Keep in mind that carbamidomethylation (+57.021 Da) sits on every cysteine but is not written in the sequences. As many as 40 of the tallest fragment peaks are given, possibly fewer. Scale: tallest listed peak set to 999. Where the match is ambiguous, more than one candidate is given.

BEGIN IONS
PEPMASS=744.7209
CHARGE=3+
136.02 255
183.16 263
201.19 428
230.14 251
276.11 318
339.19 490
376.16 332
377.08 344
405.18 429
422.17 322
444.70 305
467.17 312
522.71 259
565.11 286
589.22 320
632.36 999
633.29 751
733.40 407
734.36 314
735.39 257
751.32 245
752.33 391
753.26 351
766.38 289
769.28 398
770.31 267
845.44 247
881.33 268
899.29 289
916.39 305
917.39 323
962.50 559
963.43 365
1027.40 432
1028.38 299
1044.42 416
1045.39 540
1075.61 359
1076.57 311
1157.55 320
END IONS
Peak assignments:
y3 422.17
y5 632.36
y6 733.40
y8 962.50
y9 1075.61
b6 769.28
b7 916.39
b8 1044.42
b8 2+ 522.71
b9 1157.55
y2-H2O 276.11
b3-H2O 376.16
b3-NH3 377.08
b5-NH3 589.22
b6-H2O 751.32
b7-NH3 899.29
b8-NH3 1027.40
immonium Y 136.02
y8 isotope 963.43
b8-NH3 isotope 1028.38
y9 isotope 1076.57
ID: QQHPDYFQILTQTPIQFK (prob. 0.90)
Mods: none | Chemical formula: C104H154N26O29 | Precursor error: +1.5 ppm | Explained intensity: 54% | Bond coverage: 8 of 17 | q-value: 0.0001 | Protein: Taurine catabolism dioxygenase TauD/TfdA (Tery_2451, Q112B1) | Position in protein: 234-251 | Protein's organism: Trichodesmium erythraeum | Stretches of unproven order: Q1-Y6, T11-Q12, P14-I15, Q16-K18

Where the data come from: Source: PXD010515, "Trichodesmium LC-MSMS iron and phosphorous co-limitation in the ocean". The analysed material came from Trichodesmium erythraeum IMS101. Enzymatic digestion was performed using trypsin. Instrument for these spectra: Orbitrap Fusion. The fragment scans are low resolution (about ±0.5 m/z).